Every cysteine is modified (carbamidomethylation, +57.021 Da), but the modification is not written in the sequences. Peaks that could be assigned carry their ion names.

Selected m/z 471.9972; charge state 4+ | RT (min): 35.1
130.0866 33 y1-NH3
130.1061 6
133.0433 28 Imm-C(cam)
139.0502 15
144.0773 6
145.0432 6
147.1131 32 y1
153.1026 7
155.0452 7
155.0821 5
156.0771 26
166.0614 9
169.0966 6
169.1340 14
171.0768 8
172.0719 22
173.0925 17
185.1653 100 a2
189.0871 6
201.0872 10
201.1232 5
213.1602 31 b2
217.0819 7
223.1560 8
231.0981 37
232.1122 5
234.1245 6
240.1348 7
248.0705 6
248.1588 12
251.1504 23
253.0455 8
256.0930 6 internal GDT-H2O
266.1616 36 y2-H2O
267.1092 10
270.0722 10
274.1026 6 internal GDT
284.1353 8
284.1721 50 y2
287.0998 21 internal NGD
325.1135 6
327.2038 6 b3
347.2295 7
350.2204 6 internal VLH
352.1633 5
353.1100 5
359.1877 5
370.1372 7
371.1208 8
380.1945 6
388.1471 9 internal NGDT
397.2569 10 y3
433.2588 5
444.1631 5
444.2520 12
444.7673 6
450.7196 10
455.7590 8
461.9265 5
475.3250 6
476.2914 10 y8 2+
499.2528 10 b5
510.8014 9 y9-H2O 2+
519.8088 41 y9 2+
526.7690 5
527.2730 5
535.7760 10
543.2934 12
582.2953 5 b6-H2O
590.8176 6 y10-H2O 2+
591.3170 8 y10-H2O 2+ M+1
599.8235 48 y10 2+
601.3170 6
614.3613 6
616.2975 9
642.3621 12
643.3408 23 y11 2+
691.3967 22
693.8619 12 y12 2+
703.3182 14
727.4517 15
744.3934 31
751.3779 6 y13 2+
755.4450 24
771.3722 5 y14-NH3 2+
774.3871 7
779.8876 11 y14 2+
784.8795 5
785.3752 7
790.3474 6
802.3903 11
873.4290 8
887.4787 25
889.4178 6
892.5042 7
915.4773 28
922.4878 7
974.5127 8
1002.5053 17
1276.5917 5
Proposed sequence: LVNGDTSCSGRLEVLHK (prob. 99%)
Mods: only the fixed ones
Formula: C78H133N25O27S
Calculated monoisotopic mass: 1883.9523 Da
Bond coverage: 11 of 16
Source protein: CD5 molecule like (CD5L, A6QNW7)
Residues: 345-361
Residues the ladder does not order: L1-V2, G10-V14

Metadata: The sample analysed here came from Bos taurus. Sample details: material: commercial serum albumin preparation; commercial source: VWR; extract: reduced, carbamidomethylated, trypsin digest. Proteins were cut into peptides with trypsin. Data were collected with HCD fragmentation on Q Exactive.